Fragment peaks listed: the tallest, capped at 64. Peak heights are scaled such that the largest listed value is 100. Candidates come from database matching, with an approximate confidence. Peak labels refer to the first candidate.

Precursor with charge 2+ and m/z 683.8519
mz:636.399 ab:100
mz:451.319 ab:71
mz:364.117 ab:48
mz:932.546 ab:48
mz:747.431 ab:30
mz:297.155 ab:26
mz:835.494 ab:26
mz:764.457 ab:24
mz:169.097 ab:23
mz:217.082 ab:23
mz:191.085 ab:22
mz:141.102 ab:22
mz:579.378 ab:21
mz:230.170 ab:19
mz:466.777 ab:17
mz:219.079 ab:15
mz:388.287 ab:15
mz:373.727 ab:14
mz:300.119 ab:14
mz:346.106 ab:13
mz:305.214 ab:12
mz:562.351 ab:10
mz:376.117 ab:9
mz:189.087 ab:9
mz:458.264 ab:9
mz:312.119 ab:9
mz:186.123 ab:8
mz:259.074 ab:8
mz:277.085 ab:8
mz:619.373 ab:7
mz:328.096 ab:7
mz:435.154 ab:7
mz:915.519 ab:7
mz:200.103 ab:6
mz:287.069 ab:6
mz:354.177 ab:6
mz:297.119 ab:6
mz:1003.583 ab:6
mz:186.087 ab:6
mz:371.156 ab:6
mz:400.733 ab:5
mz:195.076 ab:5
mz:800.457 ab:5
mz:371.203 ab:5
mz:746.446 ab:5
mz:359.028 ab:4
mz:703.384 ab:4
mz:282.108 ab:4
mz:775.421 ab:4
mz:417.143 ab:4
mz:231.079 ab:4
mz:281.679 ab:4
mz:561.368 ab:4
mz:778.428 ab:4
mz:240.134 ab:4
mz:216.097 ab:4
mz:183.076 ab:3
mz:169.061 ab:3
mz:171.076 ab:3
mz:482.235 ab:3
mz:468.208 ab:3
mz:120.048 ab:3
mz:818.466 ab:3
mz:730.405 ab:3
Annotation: 451.319 y1 | 579.378 y2 | 636.399 y3 | 764.457 y4 | 835.494 y5 | 932.546 y6 | 466.777 y6 2+ | 1003.583 y7 | 217.082 b2 | 364.117 b3 | 435.154 b4 | 561.368 y2-H2O | 562.351 y2-NH3 | 619.373 y3-NH3 | 746.446 y4-H2O | 747.431 y4-NH3 | 818.466 y5-NH3 | 915.519 y6-NH3 | 458.264 y6-NH3 2+ | 300.119 b3-CH4SO | 346.106 b3-H2O | 371.156 b4-CH4SO | 417.143 b4-H2O | 468.208 b5-CH4SO | 189.087 a2 | 141.102 internal AP-CO | 169.097 internal AP | 186.087 internal QG | 191.085 internal M[Oxidation]A-CO | 200.103 internal AQ | 219.079 internal M[Oxidation]A | 240.134 internal APA | 259.074 internal EM[Oxidation]-H2O | 277.085 internal EM[Oxidation] | 297.155 internal PAQ | 354.177 internal PAQG | 482.235 internal PAQGQ | 305.214 tag ion
Proposed peptides:
1) SEM[Oxidation]APAQGQK[TMTpro] (very high, 99%)
Modified residues: oxidation on M3 and a TMTpro tag on K10; Elemental formula: C50[13C]7H96N14[15N]2O20S; Calculated mass: 1365.6883 Da; Precursor mass error: +0.7 ppm; Share of listed intensity explained: 81%; Bond coverage: 8 of 9; From protein: Ribosome-binding protein 1 (Rrbp1, Q99PL5); Residues: 803-812; Taxon: Mus musculus; Order not fixed by the main ion series: S1-E2

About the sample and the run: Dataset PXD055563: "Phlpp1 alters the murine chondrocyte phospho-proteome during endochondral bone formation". Source organism: Mus musculus. Recorded for this sample: material: chondrocytes; extract: total protein (unenriched); fraction: 09. Digestion of the proteins employed trypsin. Tandem mass spectra were obtained on Orbitrap Fusion Lumos.